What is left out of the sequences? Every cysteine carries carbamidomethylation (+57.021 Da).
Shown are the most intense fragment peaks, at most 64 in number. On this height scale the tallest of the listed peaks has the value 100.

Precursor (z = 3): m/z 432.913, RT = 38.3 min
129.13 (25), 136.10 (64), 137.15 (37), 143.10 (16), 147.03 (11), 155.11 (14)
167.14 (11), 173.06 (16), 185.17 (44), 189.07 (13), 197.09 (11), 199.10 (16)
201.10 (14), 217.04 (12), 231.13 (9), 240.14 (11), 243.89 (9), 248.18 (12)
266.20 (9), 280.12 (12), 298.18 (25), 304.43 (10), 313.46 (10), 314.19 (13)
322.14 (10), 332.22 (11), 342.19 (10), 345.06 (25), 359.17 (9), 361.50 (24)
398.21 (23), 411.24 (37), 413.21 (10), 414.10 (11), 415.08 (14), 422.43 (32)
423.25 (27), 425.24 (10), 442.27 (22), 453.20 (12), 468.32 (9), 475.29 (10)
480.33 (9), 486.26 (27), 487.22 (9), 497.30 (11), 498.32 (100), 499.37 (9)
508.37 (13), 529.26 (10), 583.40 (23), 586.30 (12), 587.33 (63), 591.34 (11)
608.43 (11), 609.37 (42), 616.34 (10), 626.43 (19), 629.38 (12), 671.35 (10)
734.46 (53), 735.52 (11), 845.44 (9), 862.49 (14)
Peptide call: LK(+8.01)EEYQSLIR(+10.01)
Confidence in the match: secure
Modified residues: a heavy SILAC label on K2 and a heavy SILAC label on R10
Elemental formula: C45[13C]12H95N9[15N]6O18
Intensity explained: 29%
Bond coverage: 6 of 9
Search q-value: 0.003
Species: Homo sapiens
Order taken from the database: L1-E4
Peak identities: y1+ (185.17), y2+ (298.18), y3+ (411.24), y4+ (498.32), y5+ (626.43), y5++ (314.19), b4+ (508.37), b5+ (671.35), y1-H2O+ (167.14), y4-H2O+ or a4+ (480.33), Y immonium (136.10), y4+ iso1 (499.37)

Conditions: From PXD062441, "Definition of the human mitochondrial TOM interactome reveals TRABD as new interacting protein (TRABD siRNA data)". The sample originates from Homo sapiens. The digestion used trypsin. Fragment spectra were generated by HCD and measured on Orbitrap Ascend. Fragment masses are of low resolution, good to about 0.5 m/z.